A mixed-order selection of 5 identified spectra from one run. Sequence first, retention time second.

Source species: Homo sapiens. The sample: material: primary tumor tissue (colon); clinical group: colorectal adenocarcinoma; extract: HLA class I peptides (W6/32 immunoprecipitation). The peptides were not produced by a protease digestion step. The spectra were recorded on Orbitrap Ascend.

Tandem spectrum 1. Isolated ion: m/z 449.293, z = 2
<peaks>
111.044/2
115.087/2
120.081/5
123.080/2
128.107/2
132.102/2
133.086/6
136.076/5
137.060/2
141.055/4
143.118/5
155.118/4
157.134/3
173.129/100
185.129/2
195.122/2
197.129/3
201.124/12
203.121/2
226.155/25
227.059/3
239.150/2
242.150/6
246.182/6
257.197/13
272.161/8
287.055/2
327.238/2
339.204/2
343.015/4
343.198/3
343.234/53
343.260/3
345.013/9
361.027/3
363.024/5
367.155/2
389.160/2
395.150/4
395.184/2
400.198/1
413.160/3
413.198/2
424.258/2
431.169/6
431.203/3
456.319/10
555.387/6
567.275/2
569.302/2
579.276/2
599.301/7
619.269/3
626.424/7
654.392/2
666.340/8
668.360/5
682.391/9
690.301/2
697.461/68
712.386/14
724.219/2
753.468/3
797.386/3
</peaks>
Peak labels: 246.18 -> y2 +KV, 343.23 -> y3 +P, 456.32 -> y4 +L, 555.39 -> y5 +V, 626.42 -> y6 +A, 697.46 -> y7 +A, 201.12 -> b2 +SI, 272.16 -> b3 +A, 343.20 -> b4 +A, 424.26 -> b5-18, 173.13 -> a2, 157.13 -> int IA-28, 185.13 -> int IA, 226.16 -> int PK, 242.15 -> int AAV
Best hit: SIAAVLPKV (prob. 0.99)
RT (min): 79.8

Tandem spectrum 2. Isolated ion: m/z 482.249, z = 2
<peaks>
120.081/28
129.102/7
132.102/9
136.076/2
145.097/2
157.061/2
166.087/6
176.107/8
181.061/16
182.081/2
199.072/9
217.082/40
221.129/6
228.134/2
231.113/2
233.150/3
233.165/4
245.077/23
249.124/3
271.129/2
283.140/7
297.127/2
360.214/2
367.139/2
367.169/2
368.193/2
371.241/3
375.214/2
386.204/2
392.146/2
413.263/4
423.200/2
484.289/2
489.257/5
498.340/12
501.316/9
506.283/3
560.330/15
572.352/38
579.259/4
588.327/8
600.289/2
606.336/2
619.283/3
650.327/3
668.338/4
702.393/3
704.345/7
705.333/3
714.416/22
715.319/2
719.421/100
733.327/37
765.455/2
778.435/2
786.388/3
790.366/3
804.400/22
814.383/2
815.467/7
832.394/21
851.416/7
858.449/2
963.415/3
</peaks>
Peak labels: 132.10 -> y1 +L, 501.32 -> y4 +RNV, 572.35 -> y5 +A, 719.42 -> y6 +F, 360.21 -> y6(2+), 245.08 -> b2 +DE, 392.15 -> b3 +F, 619.28 -> b5 +AR, 733.33 -> b6 +N, 367.17 -> b6(2+), 832.39 -> b7 +V, 484.29 -> y4-17, 702.39 -> y6-17, 715.32 -> b6-18, 814.38 -> b7-18, 217.08 -> a2, 705.33 -> a6, 804.40 -> a7, 375.21 -> int FAR, 489.26 -> int FARN, 120.08 -> F immonium
Best hit: DEFARNVL (prob. 0.99)
RT (min): 65.6

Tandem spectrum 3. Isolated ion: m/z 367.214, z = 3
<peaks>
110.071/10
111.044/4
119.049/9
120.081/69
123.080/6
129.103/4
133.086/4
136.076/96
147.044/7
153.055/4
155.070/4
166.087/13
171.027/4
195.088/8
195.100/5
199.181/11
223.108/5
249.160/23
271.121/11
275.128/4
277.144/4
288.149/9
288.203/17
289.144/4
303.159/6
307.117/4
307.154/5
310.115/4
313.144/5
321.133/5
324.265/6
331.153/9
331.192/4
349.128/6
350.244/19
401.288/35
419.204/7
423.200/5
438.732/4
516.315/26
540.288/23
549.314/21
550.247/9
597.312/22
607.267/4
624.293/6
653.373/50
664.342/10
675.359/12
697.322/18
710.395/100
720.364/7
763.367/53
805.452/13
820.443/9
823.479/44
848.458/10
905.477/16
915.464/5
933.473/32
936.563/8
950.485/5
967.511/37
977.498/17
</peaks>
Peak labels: 288.20 -> y2 +RI, 401.29 -> y3 +I, 516.32 -> y4 +D, 653.37 -> y5 +H, 710.40 -> y6 +G, 823.48 -> y7 +L, 936.56 -> y8 +L, 249.16 -> a2, 195.09 -> int GH, 310.12 -> int GHD, 423.20 -> int LGHD, 110.07 -> H immonium, 136.08 -> Y immonium
Best hit: YLLGHDIRI (prob. 0.99)
Another precursor seems to contribute: MRFDGRLGF (3+), giving 166.09 -> y1, 223.11 -> y2, 288.15 -> b2, 549.31 -> y5, 550.25 -> b4, 607.27 -> b5, 664.34 -> y6, 763.37 -> b6, 933.47 -> b8, 967.51 -> y8
RT (min): 80.9

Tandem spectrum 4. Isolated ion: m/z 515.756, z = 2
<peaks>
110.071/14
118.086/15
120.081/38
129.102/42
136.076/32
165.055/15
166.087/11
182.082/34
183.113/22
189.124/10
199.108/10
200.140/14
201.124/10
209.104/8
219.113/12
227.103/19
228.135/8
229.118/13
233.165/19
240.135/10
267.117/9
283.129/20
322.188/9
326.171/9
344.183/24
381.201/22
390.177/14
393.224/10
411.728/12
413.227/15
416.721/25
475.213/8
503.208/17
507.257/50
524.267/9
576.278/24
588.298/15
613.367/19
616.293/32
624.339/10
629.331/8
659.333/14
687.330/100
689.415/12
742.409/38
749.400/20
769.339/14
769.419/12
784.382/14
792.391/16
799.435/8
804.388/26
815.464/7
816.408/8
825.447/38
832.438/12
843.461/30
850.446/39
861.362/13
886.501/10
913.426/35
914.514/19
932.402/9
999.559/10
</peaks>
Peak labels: 118.09 -> y1 +V, 344.18 -> y3 +PE, 503.21 -> b4, 616.29 -> b5 +I, 687.33 -> b6 +A, 784.38 -> b7 +P, 913.43 -> b8 +E, 229.12 -> y2-18, 326.17 -> y3-18, 267.12 -> a2, 475.21 -> a4, 588.30 -> a5, 659.33 -> a6, 322.19 -> int AHI, 393.22 -> int AHIA, 110.07 -> H immonium, 136.08 -> Y immonium
Best hit: YMAHIAPEV (prob. 0.95)
RT (min): 61.6

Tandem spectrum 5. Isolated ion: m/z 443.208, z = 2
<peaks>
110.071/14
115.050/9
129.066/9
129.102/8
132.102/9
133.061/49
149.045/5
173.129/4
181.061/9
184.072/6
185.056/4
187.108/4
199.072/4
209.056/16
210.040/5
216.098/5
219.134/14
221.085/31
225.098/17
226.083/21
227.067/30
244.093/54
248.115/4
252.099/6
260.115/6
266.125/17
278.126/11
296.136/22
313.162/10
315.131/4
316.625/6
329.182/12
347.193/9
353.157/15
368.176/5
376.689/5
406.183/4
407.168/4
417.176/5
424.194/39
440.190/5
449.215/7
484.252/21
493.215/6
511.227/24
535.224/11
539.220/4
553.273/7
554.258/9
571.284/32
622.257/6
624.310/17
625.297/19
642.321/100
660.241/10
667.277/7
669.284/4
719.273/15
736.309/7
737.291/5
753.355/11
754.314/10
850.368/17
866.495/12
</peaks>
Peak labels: 132.10 -> y1 +L, 219.13 -> y2 +S, 347.19 -> y3 +Q, 484.25 -> y4 +H, 571.28 -> y5 +S, 642.32 -> y6 +A, 244.09 -> b2 +DQ, 315.13 -> b3 +A, 539.22 -> b5 +SH, 667.28 -> b6 +Q, 754.31 -> b7 +S, 329.18 -> y3-18, 553.27 -> y5-18, 554.26 -> y5-17, 624.31 -> y6-18, 625.30 -> y6-17, 753.36 -> y7-17, 376.69 -> y7-18(2+), 226.08 -> b2-18, 227.07 -> b2-17, 736.31 -> b7-18, 737.29 -> b7-17, 216.10 -> a2, 511.23 -> a5, 225.10 -> int SH, 266.13 -> int HQ, 278.13 -> int ASH-18, 296.14 -> int ASH, 353.16 -> int SHQ, 424.19 -> int QASH, 440.19 -> int SHQS, 110.07 -> H immonium
Best hit: DQASHQSL (prob. 0.99)
RT (min): 17.9